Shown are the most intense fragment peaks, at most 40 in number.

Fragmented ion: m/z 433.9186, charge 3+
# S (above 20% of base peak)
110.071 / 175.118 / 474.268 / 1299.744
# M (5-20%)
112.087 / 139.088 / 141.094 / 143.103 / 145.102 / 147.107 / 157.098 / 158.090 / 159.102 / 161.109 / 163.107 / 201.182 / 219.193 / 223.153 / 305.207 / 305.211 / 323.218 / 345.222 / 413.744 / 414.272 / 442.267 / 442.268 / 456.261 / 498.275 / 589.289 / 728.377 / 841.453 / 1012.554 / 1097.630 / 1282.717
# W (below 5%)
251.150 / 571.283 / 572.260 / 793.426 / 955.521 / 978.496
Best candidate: [+304.2054]-HLRDEGLR, confident, 99%
Modified residues: an iTRAQ 8-plex tag on the N-terminus | Formula: C48[13C]7H94N19[15N]O16 | Calculated mass: 1298.7362 Da | Species: Homo sapiens | Neutral mass: 1298.734 Da | Residues the ladder does not order: L2-R3
Fragment matches:
- immonium H, 110.071
- immonium R-17, 112.087
- y1-17, 158.090
- y1, 175.118
- cleaved tag, 305.211
- y3, 345.222
- b4(2+), 413.744
- a1, 414.272
- b1, 442.268
- y4-18, 456.261
- y4, 474.268
- y5-18, 571.283
- y5-17, 572.260
- y5, 589.289
- y7-17, 841.453
- b5, 955.521
- b6, 1012.554
- prec, 1299.744

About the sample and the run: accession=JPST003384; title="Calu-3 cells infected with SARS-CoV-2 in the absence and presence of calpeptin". The origin of the sample is Homo sapiens. Recorded for this sample: strain: Calu-3; material: cells. Digestion protease: trypsin. The measurements were made on TripleTOF 5600.